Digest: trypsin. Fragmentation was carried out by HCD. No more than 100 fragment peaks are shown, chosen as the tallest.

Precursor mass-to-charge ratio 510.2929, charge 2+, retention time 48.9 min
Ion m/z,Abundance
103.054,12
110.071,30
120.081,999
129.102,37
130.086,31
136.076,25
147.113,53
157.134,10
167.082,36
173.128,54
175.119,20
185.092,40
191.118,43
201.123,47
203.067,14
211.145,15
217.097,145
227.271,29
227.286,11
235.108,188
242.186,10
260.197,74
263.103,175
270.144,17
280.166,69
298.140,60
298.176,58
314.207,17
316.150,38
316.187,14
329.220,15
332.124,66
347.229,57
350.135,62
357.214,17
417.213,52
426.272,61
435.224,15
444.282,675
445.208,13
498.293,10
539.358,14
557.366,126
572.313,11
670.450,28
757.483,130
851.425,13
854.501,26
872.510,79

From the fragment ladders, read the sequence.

Neutral mass 1018.571 Da (precursor m/z 510.2929, 2+).

y series, read from the C-terminus, starting from water plus a proton (19.018):
y1 147.113: +128.095 = K
y2 260.197: +113.084 = L/I
y3 347.229: +87.032 = S
y4 444.282: +97.053 = P
y5 557.366: +113.084 = L/I
y6 670.450: +113.084 = L/I
y7 757.483: +87.033 = S
y8 872.510: +115.027 = D
Final y -> MH+: 147.07 = F

The b ions, taken from the N-terminus, build up from a proton (1.007):
b2 263.103: +262.096 = a gap consistent with D + F, or M + M
b3 350.135: +87.032 = S

The sequence assigned to this spectrum is FDSLIPSLK, and its computed mass is 1018.570 Da. Telling L from I takes more than these masses.

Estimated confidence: almost certain
Peak annotations:
| m/z | ion |
|---|---|
| 120.081 | immonium F |
| 444.282 | y4 |
| 235.108 | a2 |
| 263.103 | b2 |
| 757.483 | y7 |
| 557.366 | y5 |
| 872.510 | y8 |
| 260.197 | y2 |
| 280.166 | int. IPS-18 |
| 332.124 | b3-18 |
| 350.135 | b3 |
| 426.272 | y4-18 |
| 298.140 | int. DSL-18 |
| 298.176 | int. IPS |
| 347.229 | y3 |
| 173.128 | int. SL-28 |
| 147.113 | y1 |
| 201.123 | int. SL |
| 185.092 | int. PS |
| 316.150 | int. DSL |
| 129.102 | y1-18 |
| 167.082 | int. PS-18 |
| 130.086 | y1-17 |
| 670.450 | y6 |
| 854.501 | y8-18 |
| 314.207 | int. SLI |
| 329.220 | y3-18 |
| 211.145 | int. IP |
| 539.358 | y5-18 |
| 203.067 | int. DS |
| 445.208 | b4-18 |
| 242.186 | y2-18 |